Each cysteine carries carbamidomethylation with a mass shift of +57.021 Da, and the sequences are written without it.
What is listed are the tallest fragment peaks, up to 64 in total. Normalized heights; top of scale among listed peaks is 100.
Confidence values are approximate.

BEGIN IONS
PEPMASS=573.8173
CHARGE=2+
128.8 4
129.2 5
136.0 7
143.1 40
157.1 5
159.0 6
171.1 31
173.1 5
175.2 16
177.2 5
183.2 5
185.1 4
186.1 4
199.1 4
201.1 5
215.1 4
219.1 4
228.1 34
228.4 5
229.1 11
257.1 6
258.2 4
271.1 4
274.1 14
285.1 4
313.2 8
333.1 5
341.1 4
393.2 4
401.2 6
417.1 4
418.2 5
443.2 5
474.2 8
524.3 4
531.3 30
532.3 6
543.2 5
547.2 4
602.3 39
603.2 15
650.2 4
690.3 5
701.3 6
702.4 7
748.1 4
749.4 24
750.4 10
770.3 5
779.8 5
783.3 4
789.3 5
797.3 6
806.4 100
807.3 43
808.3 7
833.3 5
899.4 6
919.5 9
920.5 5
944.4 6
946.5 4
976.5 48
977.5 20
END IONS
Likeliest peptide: AVGLGFAGAEVR - 99%
Molecular formula: C51H83N15O15 | Monoisotopic mass: 1145.6193 Da | Backbone bonds with an ion: 9 of 11 | Neutral mass: 1145.620 Da
Fragment matches: 143.1 -> a2; 157.1 -> y1-H2O; 171.1 -> b2; 175.2 -> y1; 228.1 -> b3; 257.1 -> y2-NH3; 274.1 -> y2; 313.2 -> a4; 341.1 -> b4; 474.2 -> y4; 531.3 -> y5; 532.3 -> y5 isotope; 602.3 -> y6; 603.2 -> y6 isotope; 749.4 -> y7; 750.4 -> y7 isotope; 806.4 -> y8; 807.3 -> y8 isotope; 919.5 -> y9; 920.5 -> y9 isotope; 976.5 -> y10; 977.5 -> y10 isotope

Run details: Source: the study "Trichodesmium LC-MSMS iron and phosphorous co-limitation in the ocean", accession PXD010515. The sample was sourced from Trichodesmium erythraeum IMS101. Recorded for this sample: strain: IMS101. The proteins had been digested by trypsin. Instrument | Orbitrap Fusion. Fragment tolerance: 0.5 m/z.